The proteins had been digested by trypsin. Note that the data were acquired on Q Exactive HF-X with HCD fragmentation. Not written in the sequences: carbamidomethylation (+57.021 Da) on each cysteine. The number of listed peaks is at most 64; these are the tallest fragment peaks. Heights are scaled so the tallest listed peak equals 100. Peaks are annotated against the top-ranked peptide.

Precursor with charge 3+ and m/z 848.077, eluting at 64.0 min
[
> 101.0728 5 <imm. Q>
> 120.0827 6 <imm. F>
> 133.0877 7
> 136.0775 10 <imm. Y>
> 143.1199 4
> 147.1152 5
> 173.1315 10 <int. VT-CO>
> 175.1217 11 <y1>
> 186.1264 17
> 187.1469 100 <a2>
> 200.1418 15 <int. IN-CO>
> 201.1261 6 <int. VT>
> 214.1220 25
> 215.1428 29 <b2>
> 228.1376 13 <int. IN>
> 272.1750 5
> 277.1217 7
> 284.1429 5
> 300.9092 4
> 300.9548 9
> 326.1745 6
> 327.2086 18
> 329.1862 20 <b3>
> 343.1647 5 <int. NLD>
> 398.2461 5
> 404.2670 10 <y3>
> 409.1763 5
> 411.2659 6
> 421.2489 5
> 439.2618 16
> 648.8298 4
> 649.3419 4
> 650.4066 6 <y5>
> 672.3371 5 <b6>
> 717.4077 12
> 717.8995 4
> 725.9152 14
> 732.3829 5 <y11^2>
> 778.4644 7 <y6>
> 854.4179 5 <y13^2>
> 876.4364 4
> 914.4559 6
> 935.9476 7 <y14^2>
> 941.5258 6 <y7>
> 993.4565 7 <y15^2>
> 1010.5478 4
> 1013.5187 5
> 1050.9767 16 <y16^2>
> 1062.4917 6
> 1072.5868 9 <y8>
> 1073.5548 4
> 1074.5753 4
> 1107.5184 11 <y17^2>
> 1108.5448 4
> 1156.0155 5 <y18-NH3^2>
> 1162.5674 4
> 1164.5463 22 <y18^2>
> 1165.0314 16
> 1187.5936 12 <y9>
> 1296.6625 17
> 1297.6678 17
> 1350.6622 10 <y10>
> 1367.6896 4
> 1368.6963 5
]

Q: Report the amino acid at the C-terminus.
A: Arginine [R].

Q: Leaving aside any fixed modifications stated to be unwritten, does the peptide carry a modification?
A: No, none.

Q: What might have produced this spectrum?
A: {"TINLDDYEDLYDMYQFVTKR": "firm"}